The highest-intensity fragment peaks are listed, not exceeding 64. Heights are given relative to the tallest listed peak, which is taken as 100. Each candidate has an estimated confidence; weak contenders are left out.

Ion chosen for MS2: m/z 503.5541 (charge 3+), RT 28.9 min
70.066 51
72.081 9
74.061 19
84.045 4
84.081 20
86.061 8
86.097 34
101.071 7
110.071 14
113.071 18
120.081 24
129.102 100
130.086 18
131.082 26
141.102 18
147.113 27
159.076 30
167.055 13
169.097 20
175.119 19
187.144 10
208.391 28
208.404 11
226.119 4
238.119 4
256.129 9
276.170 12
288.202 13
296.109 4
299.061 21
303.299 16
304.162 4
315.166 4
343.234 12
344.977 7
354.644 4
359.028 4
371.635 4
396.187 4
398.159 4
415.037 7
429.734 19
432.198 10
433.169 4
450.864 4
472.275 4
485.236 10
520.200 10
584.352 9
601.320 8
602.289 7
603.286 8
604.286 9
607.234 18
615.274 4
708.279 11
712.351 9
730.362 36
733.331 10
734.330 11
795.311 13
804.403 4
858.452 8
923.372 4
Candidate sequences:
* GTPASATGASTSSHC[Methylthio]K [very high]
PTMs: methylthio (MMTS) blocking on C15 | Elemental formula: C58H97N19O24S2 | Monoisotopic mass: 1507.6395 Da | Intensity explained: 46% | Bond coverage: 11 of 15 | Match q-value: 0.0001 | Protein's organism: Mus musculus | Observed mass: 1507.640 Da | Order not shown by the fragments: G1-T2, A4-A6, G8-A9
Labelled peaks: 70.07 [imm(P)], 74.06 [y1²⁺], 84.08 [imm(K-NH3)], 110.07 [imm(H)], 129.10 [y1-H2O], 130.09 [y1-NH3], 131.08 [a2], 147.11 [y1], 159.08 [b2], 238.12 [b3-H2O], 256.13 [b3], 296.11 [y2], 354.64 [y6²⁺], 396.19 [b5-H2O], 398.16 [y7²⁺], 433.17 [y3], 450.86 [y14³⁺], 485.24 [b6], 520.20 [y4], 607.23 [y5], 708.28 [y6], 795.31 [y7], 923.37 [y9]

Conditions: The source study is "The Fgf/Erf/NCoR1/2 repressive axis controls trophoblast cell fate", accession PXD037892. The analysed material came from Mus musculus. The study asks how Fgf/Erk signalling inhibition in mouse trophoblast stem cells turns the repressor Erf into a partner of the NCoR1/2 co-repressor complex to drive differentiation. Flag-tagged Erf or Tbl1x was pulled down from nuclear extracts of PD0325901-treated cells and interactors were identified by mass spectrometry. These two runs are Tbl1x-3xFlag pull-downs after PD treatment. Sample details: strain: TSGFP trophoblast stem cell line; material: trophoblast stem cells; genotype: Tbl1x-3xFlag overexpression; treatment: PD0325901; dose: 3 µM; extract: anti-FLAG co-immunoprecipitation of nuclear extract, on-bead digest; method: Q Exactive HF. The digestion used trypsin. These are HCD spectra.